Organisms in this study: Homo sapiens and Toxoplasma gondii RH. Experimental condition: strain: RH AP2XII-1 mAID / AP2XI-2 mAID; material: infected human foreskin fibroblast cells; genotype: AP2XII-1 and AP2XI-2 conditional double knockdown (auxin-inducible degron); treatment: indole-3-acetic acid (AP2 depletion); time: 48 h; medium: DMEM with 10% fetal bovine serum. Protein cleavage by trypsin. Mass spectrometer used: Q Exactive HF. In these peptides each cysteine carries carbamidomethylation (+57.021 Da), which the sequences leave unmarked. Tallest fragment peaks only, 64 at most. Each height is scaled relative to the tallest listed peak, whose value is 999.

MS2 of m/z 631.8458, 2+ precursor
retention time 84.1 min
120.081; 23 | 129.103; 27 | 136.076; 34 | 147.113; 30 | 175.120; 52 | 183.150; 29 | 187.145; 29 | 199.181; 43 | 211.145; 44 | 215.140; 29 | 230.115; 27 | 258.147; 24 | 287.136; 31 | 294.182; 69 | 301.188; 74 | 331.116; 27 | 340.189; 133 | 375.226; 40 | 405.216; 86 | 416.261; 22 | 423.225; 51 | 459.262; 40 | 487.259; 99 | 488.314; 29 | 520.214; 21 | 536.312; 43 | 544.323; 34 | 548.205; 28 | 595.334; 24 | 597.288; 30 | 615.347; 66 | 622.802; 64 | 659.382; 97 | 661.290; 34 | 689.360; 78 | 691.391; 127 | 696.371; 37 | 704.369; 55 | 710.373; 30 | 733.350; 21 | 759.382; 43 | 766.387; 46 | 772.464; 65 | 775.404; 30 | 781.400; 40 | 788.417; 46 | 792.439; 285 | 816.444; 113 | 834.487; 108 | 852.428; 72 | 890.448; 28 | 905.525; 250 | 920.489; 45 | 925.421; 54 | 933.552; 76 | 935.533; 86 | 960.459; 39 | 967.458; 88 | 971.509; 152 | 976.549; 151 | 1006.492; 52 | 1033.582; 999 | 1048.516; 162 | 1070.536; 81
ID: TQGALTFQQLR (prob. 99%)
Mods: none
Formula: C55H91N17O17
Calculated monoisotopic mass: 1261.6779 Da
Matched intensity: 38%
Cleavages seen: 8 of 10
Measured neutral mass: 1261.677 Da
Interpreted peaks: imm. F (120.081), y1+ (175.120), LT-CO internal (187.145), LT internal (215.140), b2+ (230.115), b3+ (287.136), y3+ (416.261), y4+ (544.323), y5+ (691.391), y6+ (792.439), y7+ (905.525), y9+ (1033.582)